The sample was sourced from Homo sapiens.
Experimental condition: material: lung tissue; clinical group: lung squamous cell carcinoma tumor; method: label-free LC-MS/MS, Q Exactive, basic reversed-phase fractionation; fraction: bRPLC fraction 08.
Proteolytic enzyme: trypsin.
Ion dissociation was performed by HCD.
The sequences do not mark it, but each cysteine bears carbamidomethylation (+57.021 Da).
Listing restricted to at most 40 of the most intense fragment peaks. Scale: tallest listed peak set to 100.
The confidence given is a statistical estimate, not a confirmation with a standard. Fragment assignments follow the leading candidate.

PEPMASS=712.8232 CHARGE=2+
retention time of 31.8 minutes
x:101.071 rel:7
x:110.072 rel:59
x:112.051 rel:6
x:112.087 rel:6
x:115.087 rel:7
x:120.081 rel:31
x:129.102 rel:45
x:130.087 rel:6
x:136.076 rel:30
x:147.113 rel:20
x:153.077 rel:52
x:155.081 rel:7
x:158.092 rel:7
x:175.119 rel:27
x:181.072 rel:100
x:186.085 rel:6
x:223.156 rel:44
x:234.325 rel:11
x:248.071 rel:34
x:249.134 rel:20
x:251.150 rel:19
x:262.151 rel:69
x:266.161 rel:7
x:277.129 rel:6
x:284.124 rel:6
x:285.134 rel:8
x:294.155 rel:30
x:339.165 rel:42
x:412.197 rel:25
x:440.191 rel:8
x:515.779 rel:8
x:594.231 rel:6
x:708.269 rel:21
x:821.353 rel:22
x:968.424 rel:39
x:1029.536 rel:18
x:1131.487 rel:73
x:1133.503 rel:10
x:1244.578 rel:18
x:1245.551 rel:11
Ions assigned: {"175.119": "y(1) +R", "262.151": "y(2) +S", "594.231": "y(5) +CGD", "708.269": "y(6) +N", "821.353": "y(7) +I", "968.424": "y(8) +F", "1131.487": "y(9) +Y", "1244.578": "y(10) +I", "181.072": "b(1) +[Carbamyl]-H", "294.155": "b(2) +I", "158.092": "y(1)-NH3", "153.077": "a(1)", "266.161": "a(2)", "110.072": "H immonium", "112.087": "R-NH3 immonium", "120.081": "F immonium", "136.076": "Y immonium"}
Peptide call: [Carbamyl]-HIYFINCGDSR
How sure: almost certain
Calculated monoisotopic mass: 1423.6303 Da
Cleavages seen: 8 of 10
Measured neutral mass: 1423.632 Da
Residues the ladder does not order: C7-D9